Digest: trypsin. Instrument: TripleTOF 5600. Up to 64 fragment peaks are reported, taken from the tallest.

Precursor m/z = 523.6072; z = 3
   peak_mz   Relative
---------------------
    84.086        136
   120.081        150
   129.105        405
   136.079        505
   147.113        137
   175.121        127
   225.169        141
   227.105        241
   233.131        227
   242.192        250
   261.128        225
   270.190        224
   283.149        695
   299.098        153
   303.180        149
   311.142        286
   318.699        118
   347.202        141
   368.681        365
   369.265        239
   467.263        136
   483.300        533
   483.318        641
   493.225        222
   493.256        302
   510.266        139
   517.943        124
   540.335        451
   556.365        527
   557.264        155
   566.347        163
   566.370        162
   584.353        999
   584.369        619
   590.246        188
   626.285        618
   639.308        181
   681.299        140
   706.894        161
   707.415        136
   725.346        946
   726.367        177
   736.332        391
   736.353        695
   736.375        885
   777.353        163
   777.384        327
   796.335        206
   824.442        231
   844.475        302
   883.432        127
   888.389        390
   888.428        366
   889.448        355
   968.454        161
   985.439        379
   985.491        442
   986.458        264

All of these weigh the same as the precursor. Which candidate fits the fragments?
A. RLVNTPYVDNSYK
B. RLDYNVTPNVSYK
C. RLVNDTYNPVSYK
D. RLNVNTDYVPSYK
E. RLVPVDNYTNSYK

Selected: A, RLVNTPYVDNSYK.

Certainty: 0.99
Marked peaks: b5 (584.353); y6 (725.346); y5 (626.285); b4 (483.300); b7 (844.475); b3 (369.265); b2 (270.190); y8 2+ (493.225); b5-H2O (566.347); y8-NH3 (968.454); y1 (147.113)